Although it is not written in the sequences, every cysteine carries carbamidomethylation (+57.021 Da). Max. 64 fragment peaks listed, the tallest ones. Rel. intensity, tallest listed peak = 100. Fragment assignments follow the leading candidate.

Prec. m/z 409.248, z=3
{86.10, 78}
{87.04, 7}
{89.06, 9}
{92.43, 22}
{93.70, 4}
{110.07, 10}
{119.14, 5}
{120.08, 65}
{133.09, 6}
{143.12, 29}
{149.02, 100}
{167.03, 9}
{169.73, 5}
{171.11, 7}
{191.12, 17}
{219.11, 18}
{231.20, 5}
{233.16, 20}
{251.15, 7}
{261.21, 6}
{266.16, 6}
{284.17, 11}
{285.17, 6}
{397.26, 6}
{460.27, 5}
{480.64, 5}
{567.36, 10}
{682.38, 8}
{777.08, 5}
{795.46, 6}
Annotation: 86.10: immonium L/I, 110.07: immonium H, 120.08: immonium F, 143.12: a2, 171.11: b2, 191.12: int AF-CO, 219.11: int AF, 251.15: int LH, 266.16: y2-H2O, 284.17: y2, 397.26: y3, 567.36: y5
Matches:
1) VAFLLDGILHK (0.99)
Modified residues: none
Molecular formula: C59H96N14O14
Matched intensity: 53%
Bond coverage: 4 of 10
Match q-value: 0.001
Protein match: Fe(2+) transporter FeoB (feoB, O25396)
Protein's organism: Helicobacter pylori
Observed mass: 1224.722 Da
Order not shown by the fragments: V1-A2, F3-D6, G7-I8, H10-K11

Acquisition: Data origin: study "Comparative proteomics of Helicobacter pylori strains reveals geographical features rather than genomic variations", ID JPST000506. Sample conditions: organism: Helicobacter pylori. The enzyme used for digestion was trypsin.